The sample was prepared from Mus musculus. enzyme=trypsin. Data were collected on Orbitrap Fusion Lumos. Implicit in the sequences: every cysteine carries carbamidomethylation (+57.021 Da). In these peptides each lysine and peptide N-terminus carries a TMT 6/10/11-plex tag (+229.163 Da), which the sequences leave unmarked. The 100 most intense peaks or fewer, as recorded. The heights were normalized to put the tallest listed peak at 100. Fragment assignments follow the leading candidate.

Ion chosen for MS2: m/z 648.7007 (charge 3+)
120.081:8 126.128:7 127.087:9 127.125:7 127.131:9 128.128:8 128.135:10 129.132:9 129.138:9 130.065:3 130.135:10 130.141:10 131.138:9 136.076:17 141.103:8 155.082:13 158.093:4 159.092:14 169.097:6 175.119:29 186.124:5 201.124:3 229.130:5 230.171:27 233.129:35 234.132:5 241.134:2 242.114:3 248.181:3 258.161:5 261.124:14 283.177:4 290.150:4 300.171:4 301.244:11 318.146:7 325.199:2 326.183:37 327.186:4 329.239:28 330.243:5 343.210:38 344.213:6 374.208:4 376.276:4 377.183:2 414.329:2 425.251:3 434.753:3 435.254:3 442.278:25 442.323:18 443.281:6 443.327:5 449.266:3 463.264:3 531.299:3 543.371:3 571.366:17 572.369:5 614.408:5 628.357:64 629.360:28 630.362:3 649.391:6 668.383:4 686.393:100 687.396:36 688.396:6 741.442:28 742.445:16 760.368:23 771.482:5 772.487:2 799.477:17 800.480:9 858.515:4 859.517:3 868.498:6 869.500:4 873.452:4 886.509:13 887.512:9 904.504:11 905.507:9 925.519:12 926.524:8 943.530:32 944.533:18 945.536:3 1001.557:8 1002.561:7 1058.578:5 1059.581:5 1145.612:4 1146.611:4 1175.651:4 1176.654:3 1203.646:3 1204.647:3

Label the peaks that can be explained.
y1 175.119; y3 343.210; y4 442.278; y5 628.357; y6 741.442; y7 904.504; y8 1001.557; y9 1058.578; y10 1145.612; b1 329.239; b2 442.323; b3 571.366; b4 686.393; b5 799.477; b6 886.509; b7 943.530; b9 1203.646; y1-NH3 158.093; y2-NH3 229.130; y3-H2O 325.199; y3-NH3 326.183; y4-NH3 425.251; b4-H2O 668.383; b6-H2O 868.498; b7-H2O 925.519; a1 301.244; a2 414.329; a3 543.371; a5 771.482; a6 858.515; a9 1175.651; int(GP-CO) 127.087; int(PA-CO) 141.103; int(GP) 155.082; int(PA) 169.097; int(LS) 201.124; int(PY-CO) 233.129; int(SGP) 242.114; int(PY) 261.124; int(IW) 300.171; int(GPY) 318.146; int(PYI) 374.208; Imm-Y 136.076; Imm-W 159.092; cleaved tag 230.171; reporter ion 126.128; reporter ion 127.125; reporter ion 127.131; reporter ion 128.128; reporter ion 128.135; reporter ion 129.132; reporter ion 129.138; reporter ion 130.135; reporter ion 130.141; reporter ion 131.138; int(PY-CO) isotope 234.132; y3-NH3 isotope 327.186; b1 isotope 330.243; y3 isotope 344.213; y4 isotope 443.281; b2 isotope 443.327; b3 isotope 572.369; y5 isotope 629.360; y5 2nd isotope 630.362; b4 isotope 687.396; b4 2nd isotope 688.396; y6 isotope 742.445; a5 isotope 772.487; b5 isotope 800.480; a6 isotope 859.517; b6-H2O isotope 869.500; b6 isotope 887.512; y7 isotope 905.507; b7-H2O isotope 926.524; b7 isotope 944.533; b7 2nd isotope 945.536; y8 isotope 1002.561; y9 isotope 1059.581; y10 isotope 1146.611; a9 isotope 1176.654; b9 isotope 1204.647

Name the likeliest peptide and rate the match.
{"VIEDLSGPYIWVPAR": 0.99}

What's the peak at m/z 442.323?
What appears at m/z 442.323 is b2, namely the first 2 residues (VI), charge 1+.

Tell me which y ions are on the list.
y1, y3, y4, y5, y6, y7, y8, y9 and y10.